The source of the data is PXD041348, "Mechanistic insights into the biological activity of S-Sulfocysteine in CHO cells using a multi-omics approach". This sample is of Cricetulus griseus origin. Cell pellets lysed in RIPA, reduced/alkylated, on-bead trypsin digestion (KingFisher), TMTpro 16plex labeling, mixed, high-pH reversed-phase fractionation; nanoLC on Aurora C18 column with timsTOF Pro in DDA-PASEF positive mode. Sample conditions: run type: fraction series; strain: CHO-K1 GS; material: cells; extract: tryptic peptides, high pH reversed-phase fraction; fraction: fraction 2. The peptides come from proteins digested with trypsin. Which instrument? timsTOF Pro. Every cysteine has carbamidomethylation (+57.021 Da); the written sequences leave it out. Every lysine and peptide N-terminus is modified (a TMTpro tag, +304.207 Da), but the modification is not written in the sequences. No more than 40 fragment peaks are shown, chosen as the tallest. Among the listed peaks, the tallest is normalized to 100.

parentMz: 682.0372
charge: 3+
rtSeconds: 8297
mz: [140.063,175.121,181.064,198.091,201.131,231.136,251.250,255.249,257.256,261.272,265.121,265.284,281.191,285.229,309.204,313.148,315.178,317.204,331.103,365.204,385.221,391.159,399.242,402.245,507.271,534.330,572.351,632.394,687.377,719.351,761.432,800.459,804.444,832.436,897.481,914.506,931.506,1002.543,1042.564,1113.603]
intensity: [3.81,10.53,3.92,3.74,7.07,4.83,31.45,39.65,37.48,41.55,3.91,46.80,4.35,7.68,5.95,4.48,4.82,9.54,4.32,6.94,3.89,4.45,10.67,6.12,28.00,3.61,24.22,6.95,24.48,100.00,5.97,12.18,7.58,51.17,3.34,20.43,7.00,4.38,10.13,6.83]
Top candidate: SDPDLVAQNIDAVLNR
Estimated confidence: 99%
Error: -1.1 ppm
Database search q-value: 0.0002
Stretches of unproven order: S1-D2, P3-D4, A12-V13, L14-N15
Peaks accounted for:
mz,ion
175.121,y1
385.221,y3-NH3
402.245,y3
507.271,b2
572.351,y5
687.377,y6
719.351,b4
800.459,y7
804.444,a5
832.436,b5
897.481,y8-NH3
914.506,y8
931.506,b6
1002.543,b7
1042.564,y9
1113.603,y10